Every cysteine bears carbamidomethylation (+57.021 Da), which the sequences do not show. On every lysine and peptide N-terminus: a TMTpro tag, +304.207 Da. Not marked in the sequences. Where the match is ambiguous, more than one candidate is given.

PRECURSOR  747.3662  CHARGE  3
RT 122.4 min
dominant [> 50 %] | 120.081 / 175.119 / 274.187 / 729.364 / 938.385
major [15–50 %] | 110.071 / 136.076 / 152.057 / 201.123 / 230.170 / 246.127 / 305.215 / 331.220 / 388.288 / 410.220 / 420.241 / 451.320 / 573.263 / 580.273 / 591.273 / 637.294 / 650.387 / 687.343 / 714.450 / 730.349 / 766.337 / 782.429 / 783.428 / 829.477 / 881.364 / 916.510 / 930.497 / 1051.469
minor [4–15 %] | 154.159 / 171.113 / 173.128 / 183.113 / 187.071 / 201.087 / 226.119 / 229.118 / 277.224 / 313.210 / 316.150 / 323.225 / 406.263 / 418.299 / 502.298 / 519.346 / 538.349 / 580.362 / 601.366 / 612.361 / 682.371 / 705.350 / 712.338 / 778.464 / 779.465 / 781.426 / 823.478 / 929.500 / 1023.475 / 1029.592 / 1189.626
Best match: DCGEDGLCISDLVLDVR
Match probability: 0.99
Next best: nothing close
Mods: only the fixed ones; Theoretical neutral mass: 2239.0785 Da; Precursor error: -0.8 ppm; Matched intensity: 49%; Cleavages seen: 15 of 16; Source protein: Integrin alpha-2 (ITGA2, P17301); Protein's organism: Homo sapiens; Order not fixed by the main ion series: L14-D15
Annotation: [(171.113, "internal-GL"), (173.128, "internal-IS-CO"), (175.119, "y1"), (183.113, "internal-IS-H2O"), (187.071, "internal-GE"), (201.123, "internal-IS"), (229.118, "internal-DL"), (274.187, "y2"), (305.215, "tag ion"), (316.150, "internal-ISD"), (420.241, "b1"), (502.298, "y4"), (580.273, "b2"), (601.366, "y5"), (637.294, "b3"), (714.450, "y6"), (729.364, "y13-NH3++"), (766.337, "b4"), (829.477, "y7"), (881.364, "b5"), (916.510, "y8"), (938.385, "b6"), (1023.475, "a7"), (1029.592, "y9"), (1051.469, "b7"), (1189.626, "y10")]

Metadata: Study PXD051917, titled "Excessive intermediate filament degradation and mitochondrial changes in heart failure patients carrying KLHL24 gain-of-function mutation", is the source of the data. Biological source: Homo sapiens. Proteolytic enzyme: trypsin. Instrument: Orbitrap Exploris 480 (fragmentation by HCD).